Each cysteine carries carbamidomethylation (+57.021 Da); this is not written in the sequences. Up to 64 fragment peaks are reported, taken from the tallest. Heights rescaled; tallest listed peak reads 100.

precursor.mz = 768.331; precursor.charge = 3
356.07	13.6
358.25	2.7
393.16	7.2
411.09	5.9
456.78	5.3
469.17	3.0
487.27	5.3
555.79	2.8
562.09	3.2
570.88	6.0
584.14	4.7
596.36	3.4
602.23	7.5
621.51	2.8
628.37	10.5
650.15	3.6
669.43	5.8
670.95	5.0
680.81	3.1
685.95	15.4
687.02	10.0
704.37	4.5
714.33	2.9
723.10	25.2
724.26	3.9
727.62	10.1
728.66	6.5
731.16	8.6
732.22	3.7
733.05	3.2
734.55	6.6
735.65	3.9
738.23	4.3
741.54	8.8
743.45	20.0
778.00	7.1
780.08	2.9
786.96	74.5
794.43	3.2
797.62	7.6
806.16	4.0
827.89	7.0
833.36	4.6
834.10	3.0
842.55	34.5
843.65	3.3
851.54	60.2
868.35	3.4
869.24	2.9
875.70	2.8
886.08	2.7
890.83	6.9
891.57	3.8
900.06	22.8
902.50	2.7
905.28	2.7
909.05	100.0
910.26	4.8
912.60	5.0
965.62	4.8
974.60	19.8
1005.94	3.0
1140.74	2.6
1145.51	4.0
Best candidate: (-17.03)-QDEMDESDDDLDDKPSPIKK
Confidence: firm, 99%
Modified residues: cyclisation to pyroglutamate on the N-terminus
Chemical formula: C94H147N23O42S
Explained intensity: 67%
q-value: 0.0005
Order not fixed by the main ion series: Q1-E3, L11-D12, P15-K20
Peaks accounted for: 669.43 y6 | 797.62 y7 | 912.60 y8 | 1140.74 y10 | 570.88 y10^2+ | 628.37 y11^2+ | 685.95 y12^2+ | 743.45 y13^2+ | 786.96 y14^2+ | 851.54 y15^2+ | 909.05 y16^2+ | 974.60 y17^2+ | 356.07 b3 | 487.27 b4 | 602.23 b5 | 731.16 b6 | 842.55 y15-H2O^2+ | 900.06 y16-H2O^2+ | 469.17 b4-H2O | 584.14 b5-H2O | 732.22 b6 isotope

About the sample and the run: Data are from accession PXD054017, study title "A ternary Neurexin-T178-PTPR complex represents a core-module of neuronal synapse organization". The study covers Mus musculus and Rattus norvegicus. Conditions of this sample: material: brain membrane fraction; treatment: affinity purification with anti-NRX3; method: Orbitrap Elite, CID top10. The proteins were cleaved with trypsin. Fragmentation was done with CID. Low-resolution MS/MS; allow 0.5 m/z on fragment masses.